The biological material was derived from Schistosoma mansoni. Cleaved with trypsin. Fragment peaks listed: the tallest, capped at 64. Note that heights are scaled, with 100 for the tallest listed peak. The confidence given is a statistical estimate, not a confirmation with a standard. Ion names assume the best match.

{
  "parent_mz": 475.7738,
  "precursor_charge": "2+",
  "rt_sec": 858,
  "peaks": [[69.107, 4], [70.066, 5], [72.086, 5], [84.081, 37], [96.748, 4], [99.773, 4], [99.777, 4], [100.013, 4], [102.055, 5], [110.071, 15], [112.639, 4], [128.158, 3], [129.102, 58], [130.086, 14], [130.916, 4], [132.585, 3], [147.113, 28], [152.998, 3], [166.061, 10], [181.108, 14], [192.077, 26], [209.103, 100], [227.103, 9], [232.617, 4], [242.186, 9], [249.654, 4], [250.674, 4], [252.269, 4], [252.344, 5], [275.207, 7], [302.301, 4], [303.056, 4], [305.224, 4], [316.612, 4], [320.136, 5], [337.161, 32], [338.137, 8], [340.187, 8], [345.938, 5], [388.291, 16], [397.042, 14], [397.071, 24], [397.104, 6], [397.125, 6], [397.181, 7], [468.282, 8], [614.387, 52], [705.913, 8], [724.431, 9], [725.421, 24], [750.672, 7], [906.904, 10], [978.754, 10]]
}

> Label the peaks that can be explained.
70.066 [immonium P]; 84.081 [immonium K-NH3]; 102.055 [immonium E]; 110.071 [immonium H]; 129.102 [y1-H2O]; 130.086 [y1-NH3]; 147.113 [y1]; 181.108 [a2]; 209.103 [b2]; 227.103 [internal PE]; 242.186 [internal LK]; 275.207 [y2]; 320.136 [b3-NH3]; 337.161 [b3]; 340.187 [internal PEL]; 388.291 [y3]; 468.282 [internal PELK]; 614.387 [y5]; 724.431 [y6-H2O]; 725.421 [y6-NH3]

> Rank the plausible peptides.
AHQPELKK
Probability correct: 0.99
Alternative assignments: n/a

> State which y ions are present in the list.
y1, y2, y3 and y5.

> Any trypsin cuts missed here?
Yes, 1; the enzyme did not cut after K7.

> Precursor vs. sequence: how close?
By calculation the m/z is 475.7745, which means an error of -1.5 ppm.

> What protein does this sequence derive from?
Small nuclear ribonucleoprotein G (G4VI89), residues 4 to 11.